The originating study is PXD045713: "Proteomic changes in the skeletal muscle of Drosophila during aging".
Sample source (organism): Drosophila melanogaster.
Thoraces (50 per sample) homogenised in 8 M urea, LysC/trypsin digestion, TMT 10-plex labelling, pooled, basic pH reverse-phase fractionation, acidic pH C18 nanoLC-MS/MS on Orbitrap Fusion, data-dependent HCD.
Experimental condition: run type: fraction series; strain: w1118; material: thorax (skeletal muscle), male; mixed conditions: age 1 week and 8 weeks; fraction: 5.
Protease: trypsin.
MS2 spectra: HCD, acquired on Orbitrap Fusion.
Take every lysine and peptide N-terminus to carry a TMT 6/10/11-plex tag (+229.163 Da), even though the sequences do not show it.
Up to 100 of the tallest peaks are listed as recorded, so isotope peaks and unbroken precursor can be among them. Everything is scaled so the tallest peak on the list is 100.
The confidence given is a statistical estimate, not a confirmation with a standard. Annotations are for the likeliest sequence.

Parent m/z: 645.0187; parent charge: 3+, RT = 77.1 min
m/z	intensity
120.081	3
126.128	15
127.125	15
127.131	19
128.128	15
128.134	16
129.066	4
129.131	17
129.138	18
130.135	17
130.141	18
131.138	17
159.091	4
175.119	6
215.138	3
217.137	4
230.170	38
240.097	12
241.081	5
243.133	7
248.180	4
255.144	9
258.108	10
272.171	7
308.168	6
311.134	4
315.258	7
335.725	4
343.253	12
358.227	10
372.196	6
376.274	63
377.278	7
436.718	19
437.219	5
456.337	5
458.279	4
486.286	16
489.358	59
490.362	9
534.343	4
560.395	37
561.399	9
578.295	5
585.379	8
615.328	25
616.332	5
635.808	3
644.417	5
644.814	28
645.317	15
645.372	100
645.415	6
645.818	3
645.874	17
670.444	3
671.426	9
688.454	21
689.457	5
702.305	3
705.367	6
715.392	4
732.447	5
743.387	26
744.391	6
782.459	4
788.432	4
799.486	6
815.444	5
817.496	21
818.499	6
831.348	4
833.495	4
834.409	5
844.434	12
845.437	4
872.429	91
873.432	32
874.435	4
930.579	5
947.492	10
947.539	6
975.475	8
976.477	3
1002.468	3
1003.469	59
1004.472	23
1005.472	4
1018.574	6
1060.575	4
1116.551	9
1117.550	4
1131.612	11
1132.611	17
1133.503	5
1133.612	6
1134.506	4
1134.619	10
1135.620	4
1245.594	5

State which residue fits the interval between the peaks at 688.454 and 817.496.
The residue mass of glutamate (E) is 129.043, which matches the gap of 129.042.

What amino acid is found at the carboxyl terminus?
Lysine, symbol K.

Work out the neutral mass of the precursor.
The value is 1932.034 Da, the product of (m/z − 1.00728) and 3.

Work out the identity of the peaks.
376.274 y1 +K; 489.358 y2 +L; 560.395 y3 +A; 688.454 y4 +Q; 817.496 y5 +E; 930.579 y6 +I; 358.227 b1 +Q; 486.286 b2 +Q; 615.328 b3 +E; 743.387 b4 +Q; 872.429 b5 +E; 1003.469 b6 +M; 1116.551 b7 +I; 1245.594 b8 +E; 670.444 y4-H2O; 671.426 y4-NH3; 799.486 y5-H2O; 715.392 a4; 844.434 a5; 975.475 a6; 215.138 int IE-CO; 240.097 int QE-H2O; 243.133 int IE; 258.108 int QE; 230.170 whole tag; 126.128 tag reporter; 127.125 tag reporter; 127.131 tag reporter; 128.128 tag reporter; 128.134 tag reporter; 129.131 tag reporter; 129.138 tag reporter; 130.135 tag reporter; 130.141 tag reporter; 131.138 tag reporter; 377.278 y1 iso1; 490.362 y2 iso1; 561.399 y3 iso1; 616.332 b3 iso1; 689.457 y4 iso1; 744.391 b4 iso1; 818.499 y5 iso1; 845.437 a5 iso1; 873.432 b5 iso1; 874.435 b5 iso2; 976.477 a6 iso1; 1004.472 b6 iso1; 1005.472 b6 iso2; 1117.550 b7 iso1

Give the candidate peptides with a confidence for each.
QQEQEMIEQALK
Confidence: confident, 99%
Probably mixed in: LLEFTNAPR, charge 2, m/z 645.37; its peaks: 175.119 y1; 272.171 y2; 456.337 b2; 585.379 b3; 705.367 y6; 732.447 b4; 833.495 b5; 834.409 y7; 947.492 y8; 947.539 b6; 1018.574 b7